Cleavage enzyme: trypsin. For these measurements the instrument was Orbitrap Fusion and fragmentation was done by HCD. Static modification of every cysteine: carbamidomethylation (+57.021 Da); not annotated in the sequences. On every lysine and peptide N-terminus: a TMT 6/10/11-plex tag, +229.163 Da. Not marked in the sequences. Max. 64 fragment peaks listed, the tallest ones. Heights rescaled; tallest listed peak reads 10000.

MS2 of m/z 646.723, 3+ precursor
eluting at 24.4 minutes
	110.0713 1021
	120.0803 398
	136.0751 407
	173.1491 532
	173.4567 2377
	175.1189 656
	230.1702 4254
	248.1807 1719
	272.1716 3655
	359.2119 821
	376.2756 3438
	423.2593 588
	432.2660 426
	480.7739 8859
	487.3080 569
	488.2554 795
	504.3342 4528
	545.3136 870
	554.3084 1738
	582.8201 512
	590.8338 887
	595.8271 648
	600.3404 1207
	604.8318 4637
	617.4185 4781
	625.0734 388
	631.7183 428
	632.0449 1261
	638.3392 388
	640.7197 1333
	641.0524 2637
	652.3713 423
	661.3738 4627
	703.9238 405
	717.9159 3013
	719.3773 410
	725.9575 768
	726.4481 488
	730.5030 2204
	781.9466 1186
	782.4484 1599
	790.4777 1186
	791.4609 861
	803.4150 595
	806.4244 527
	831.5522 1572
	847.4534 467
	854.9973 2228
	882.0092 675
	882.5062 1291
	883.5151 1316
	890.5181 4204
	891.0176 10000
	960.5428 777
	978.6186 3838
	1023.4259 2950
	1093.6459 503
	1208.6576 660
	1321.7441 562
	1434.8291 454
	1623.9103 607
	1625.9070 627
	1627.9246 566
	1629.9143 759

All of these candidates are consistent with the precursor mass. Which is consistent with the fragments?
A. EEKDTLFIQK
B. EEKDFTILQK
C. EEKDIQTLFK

Answer: B (EEKDFTILQK). Matches among the b and y ions: 17 for A, 22 for B and 11 for C.

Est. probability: 99%
Matched peaks:
m/z 376.2756: y1
m/z 504.3342: y2
m/z 617.4185: y3
m/z 730.5030: y4
m/z 831.5522: y5
m/z 978.6186: y6
m/z 1093.6459: y7
m/z 725.9575: y8^2+
m/z 790.4777: y9^2+
m/z 359.2119: b1
m/z 488.2554: b2
m/z 423.2593: b3^2+
m/z 960.5428: b4
m/z 480.7739: b4^2+
m/z 554.3084: b5^2+
m/z 1208.6576: b6
m/z 604.8318: b6^2+
m/z 1321.7441: b7
m/z 661.3738: b7^2+
m/z 1434.8291: b8
m/z 717.9159: b8^2+
m/z 781.9466: b9^2+
m/z 487.3080: y2-NH3
m/z 595.8271: b6-H2O^2+
m/z 652.3713: b7-H2O^2+
m/z 640.7197: precursor-H2O^3+
m/z 641.0524: precursor-NH3^3+
m/z 120.0803: immonium F
m/z 230.1702: cleaved tag
m/z 782.4484: b9^2+ isotope